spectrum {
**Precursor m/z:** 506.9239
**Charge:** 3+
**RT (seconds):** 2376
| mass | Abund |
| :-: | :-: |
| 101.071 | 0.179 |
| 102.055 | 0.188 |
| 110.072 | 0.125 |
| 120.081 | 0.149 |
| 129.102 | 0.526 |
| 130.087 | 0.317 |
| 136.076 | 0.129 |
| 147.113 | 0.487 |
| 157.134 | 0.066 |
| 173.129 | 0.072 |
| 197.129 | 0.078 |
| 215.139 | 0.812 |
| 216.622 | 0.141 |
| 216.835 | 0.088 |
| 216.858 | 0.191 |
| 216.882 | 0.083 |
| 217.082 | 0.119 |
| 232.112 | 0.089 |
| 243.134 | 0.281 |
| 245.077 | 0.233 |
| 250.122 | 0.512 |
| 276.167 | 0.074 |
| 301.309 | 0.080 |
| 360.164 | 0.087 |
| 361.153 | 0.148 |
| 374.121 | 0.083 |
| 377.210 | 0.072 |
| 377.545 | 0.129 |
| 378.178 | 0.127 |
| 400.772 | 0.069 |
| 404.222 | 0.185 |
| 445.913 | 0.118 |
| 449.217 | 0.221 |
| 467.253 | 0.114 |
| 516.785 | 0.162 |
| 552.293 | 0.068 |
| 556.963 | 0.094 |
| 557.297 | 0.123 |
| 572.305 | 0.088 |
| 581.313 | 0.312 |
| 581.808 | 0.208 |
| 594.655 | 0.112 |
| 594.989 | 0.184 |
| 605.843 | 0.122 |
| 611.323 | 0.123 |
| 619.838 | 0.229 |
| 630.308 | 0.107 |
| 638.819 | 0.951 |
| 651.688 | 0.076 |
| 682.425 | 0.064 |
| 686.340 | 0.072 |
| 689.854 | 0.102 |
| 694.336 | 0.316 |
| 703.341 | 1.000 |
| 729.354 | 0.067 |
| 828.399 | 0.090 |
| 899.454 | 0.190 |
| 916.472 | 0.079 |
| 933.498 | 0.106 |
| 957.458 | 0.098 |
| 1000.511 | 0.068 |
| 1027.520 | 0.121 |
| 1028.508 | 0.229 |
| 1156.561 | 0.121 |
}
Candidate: IEDEVTRQVAQCK
Confidence in the match: 0.99
Theoretical neutral mass: 1517.7508 Da
Matched intensity: 60%
Protein's organism: Mus musculus
Neutral mass: 1517.750 Da
Annotation: y1 at 147.113; y2 at 250.122; y3 at 378.178; y4 at 449.217; y8 at 933.498; y8^2+ at 467.253; y9^2+ at 516.785; y11^2+ at 638.819; y12^2+ at 703.341; b2 at 243.134; y1-18 at 129.102; y1-17 at 130.087; y2-18 at 232.112; y3-17 at 361.153; y8-17 at 916.472; y10-18^2+ at 572.305; y11-17^2+ at 630.308; y12-18^2+ at 694.336; a2 at 215.139; int ED-28 at 217.082; int ED at 245.077; int EDE at 374.121; imm Q at 101.071; imm E at 102.055

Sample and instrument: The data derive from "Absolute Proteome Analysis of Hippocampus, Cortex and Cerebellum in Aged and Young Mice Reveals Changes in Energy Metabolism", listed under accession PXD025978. The sample comes from Mus musculus. Conditions of this sample: strain: C57BL/10J; extract: SDS lysate, MED FASP LysC and trypsin digest. Proteins were cut into peptides with trypsin. The peptide ions were fragmented by HCD; the mass spectrometer was Q Exactive HF.